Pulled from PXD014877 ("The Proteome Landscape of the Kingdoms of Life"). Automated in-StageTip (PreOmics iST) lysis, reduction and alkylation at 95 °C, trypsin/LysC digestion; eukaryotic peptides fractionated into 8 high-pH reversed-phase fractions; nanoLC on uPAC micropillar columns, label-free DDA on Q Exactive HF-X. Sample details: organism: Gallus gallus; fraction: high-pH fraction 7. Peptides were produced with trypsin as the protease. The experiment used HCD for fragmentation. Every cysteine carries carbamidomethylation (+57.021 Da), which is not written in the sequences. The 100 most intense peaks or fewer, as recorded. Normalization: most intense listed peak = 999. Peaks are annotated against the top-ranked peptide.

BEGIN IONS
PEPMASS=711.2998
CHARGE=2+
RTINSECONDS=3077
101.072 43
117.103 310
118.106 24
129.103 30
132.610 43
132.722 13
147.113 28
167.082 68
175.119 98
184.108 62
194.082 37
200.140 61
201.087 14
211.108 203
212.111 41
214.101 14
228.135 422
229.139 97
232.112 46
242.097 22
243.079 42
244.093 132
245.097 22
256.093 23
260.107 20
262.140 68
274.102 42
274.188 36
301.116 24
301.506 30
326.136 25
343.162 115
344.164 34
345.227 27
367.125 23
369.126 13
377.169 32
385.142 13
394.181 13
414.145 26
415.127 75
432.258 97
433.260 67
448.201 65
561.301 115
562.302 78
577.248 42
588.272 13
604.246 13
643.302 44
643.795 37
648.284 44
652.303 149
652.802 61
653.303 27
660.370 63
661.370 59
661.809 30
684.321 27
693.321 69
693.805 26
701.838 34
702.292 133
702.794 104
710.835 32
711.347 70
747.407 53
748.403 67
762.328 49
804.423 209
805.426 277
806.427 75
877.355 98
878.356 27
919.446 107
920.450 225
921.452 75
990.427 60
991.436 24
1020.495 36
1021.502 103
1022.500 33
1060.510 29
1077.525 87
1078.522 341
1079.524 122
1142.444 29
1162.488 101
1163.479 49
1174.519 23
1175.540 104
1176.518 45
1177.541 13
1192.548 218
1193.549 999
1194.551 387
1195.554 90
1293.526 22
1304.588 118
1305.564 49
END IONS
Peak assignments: y1 at 147.113 | y2 at 262.140 | y3 at 377.169 | y4 at 448.201 | y5 at 577.248 | y6 at 648.284 | y7 at 762.328 | y8 at 877.355 | y11 at 1162.488 | y12 at 1293.526 | b2 at 260.107 | y1-H2O at 129.103 | b2-H2O at 242.097 | b2-NH3 at 243.079 | b4-H2O at 414.145 | b4-NH3 at 415.127 | b11-H2O at 1142.444 | a1 at 101.072 | a2 at 232.112 | precursor-H2O++ at 702.292 | precursor-H2O++ isotope at 702.794 | y8 isotope at 878.356
Rank 1: QMGDLDNAEADDK (highly likely, 90%)
Mods: none | Elemental formula: C55H88N16O26S | Explained intensity: 14% | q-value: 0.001 | Source protein: Midasin (MDN1, A0A8V0XG49) | Precursor neutral mass: 1420.585 Da | Order not fixed by the main ion series: G3-L5
Probable co-eluting peptide: VQDGTDGSVESAVR/2 at m/z 710.34, with y1 at 175.119 | b2 at 228.135 | y2 at 274.188 | b3 at 343.162 | y3 at 345.227 | y4 at 432.258 | y5 at 561.301 | y6 at 660.370 | y8 at 804.423 | y9 at 919.446 | y10 at 1020.495 | y11 at 1077.525 | y12 at 1192.548